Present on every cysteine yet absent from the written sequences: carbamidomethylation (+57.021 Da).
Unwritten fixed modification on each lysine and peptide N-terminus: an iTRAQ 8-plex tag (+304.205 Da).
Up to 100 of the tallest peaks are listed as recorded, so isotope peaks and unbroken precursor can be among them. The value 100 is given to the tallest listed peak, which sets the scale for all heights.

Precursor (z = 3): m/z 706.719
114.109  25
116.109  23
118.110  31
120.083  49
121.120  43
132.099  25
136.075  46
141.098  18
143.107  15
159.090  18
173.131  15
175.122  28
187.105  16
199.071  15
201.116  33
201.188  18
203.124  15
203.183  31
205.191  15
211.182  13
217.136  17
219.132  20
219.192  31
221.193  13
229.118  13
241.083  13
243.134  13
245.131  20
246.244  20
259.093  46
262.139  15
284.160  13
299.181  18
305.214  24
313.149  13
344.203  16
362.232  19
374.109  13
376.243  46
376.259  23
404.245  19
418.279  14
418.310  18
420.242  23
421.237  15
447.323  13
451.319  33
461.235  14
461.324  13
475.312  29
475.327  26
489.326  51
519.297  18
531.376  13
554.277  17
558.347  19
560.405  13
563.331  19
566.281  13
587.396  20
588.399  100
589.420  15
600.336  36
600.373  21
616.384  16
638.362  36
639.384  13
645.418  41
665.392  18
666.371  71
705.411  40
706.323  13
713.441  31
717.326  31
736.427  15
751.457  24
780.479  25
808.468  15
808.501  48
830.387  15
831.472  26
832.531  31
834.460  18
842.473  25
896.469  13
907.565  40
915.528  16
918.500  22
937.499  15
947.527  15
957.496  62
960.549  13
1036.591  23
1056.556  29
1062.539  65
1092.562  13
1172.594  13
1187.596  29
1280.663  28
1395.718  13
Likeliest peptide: ALVPFVMVDEIPNTIR - 0.90
Monoisotopic mass: 2117.1862 Da; Intensity explained: 26%; Backbone bonds with an ion: 11 of 15; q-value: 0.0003; Protein match: tRNA (32-2'-O)-methyltransferase regulator THADA (THADA, A0ABI7XLS5); Location: 1374-1389; Residues the ladder does not order: P4-F5, P12-I15
Peak assignments: y1 at 175.122; y5 at 600.336; y6 at 713.441; y7 at 842.473; y8 at 957.496; y9 at 1056.556; y10 at 1187.596; b1 at 376.243; b2 at 489.326; b3 at 588.399; b5 at 832.531; a3 at 560.405; int PNT at 313.149; intact tag at 305.214; reporter at 114.109; reporter at 116.109; reporter at 118.110; reporter at 121.120

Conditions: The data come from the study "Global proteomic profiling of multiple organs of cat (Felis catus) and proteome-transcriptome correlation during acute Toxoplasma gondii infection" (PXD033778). The sample was sourced from Felis catus. Sample details: time: 7 days post-infection. Proteins were cut into peptides with trypsin. Acquired on TripleTOF 5600.